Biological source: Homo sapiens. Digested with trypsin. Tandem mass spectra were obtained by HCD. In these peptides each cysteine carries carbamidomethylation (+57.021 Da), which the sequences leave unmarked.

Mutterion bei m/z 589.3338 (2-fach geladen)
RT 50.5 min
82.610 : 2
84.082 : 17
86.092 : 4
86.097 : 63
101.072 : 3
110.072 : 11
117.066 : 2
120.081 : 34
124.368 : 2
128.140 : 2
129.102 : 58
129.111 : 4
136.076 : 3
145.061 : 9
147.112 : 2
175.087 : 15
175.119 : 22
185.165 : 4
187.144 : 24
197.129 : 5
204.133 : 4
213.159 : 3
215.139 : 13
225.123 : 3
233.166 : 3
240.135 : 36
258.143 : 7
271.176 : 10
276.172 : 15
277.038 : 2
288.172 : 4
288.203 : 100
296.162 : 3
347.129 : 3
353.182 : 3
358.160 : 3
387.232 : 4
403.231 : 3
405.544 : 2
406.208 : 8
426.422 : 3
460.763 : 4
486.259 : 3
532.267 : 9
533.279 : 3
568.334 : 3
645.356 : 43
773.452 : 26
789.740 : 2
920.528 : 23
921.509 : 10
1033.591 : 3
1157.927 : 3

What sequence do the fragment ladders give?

The precursor ion at m/z 589.3338 carries charge 2+, so its neutral mass is 1176.653 Da.

Reading the y ions from the C-terminus, with water plus a proton (19.018) as the start:
y1 175.119: +156.101 = R
y2 288.203: +113.084 = L/I
y3 403.231: +115.028 = D
y4 532.267: +129.036 = E
y5 645.356: +113.089 = L/I
y6 773.452: +128.096 = K
y7 920.528: +147.076 = F
The gap from the last y ion to the whole peptide (MH+) is 257.13, which corresponds to a gap that may be A + W, or E + K, or R + T (this step gives no order)

b ladder, read from the N-terminal end, beginning with a proton (1.007):
b? 145.061: +144.054 = a gap that may be G + S (this step gives no order)
b? 258.143: +113.082 = L/I

Partial sequence: <gap 144.054>LFKLEDLR. Each L may be isoleucine.

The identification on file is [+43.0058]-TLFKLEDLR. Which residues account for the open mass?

[+43.0058]-T accounts for the 144.054 gap (calc. 144.053).
Peptide mass: 1176.650 Da (calculated).

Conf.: 99%
Marked peaks:
288.203 → y2
86.097 → imm(L/I)
645.356 → y5
240.135 → b2-H2O
120.081 → imm(F)
773.452 → y6
920.528 → y7
175.119 → y1
84.082 → imm(K-NH3)
276.172 → FK internal
271.176 → y2-NH3
532.267 → y4
145.061 → b1
258.143 → b2
387.232 → y6++
460.763 → y7++
1033.591 → y8
358.160 → LED internal
486.259 → KLED internal
403.231 → y3
117.066 → a1